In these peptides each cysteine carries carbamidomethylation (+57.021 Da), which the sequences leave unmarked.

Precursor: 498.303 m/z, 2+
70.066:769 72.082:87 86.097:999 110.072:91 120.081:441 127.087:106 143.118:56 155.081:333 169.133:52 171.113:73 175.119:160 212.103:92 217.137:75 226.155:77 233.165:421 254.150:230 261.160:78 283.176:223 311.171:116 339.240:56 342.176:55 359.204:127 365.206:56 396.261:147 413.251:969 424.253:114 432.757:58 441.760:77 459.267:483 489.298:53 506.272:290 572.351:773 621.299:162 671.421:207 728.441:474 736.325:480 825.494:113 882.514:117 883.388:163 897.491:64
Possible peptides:
- LGPGVIGNLR [near certain]
Modified residues: none
Calculated monoisotopic mass: 994.5924 Da
Measured neutral mass: 994.591 Da
Stretches of unproven order: G7-L9
Fragment annotation: immonium L/I at 86.097; y8++ at 413.251; y5 at 572.351; immonium P at 70.066; y4 at 459.267; y7 at 728.441; internal-GP at 155.081; internal-PGV at 254.150; y6 at 671.421; y1 at 175.119; a5 at 396.261; y9 at 882.514; internal-GPGV at 311.171; b5 at 424.253; y8 at 825.494; internal-GP-CO at 127.087; internal-GPG at 212.103; immonium V at 72.082; y9++ at 441.760; b2 at 171.113; a2 at 143.118; precursor-H2O++ at 489.298

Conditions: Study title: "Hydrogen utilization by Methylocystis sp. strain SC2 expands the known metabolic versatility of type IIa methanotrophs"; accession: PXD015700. The analysed material came from Methylocystis hydrogenophila. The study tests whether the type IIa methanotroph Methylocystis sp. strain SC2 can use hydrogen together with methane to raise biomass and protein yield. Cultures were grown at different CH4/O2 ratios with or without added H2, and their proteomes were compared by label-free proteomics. Sample details: strain: SC2; material: cells. Cleaved with trypsin. Data were collected on Q Exactive.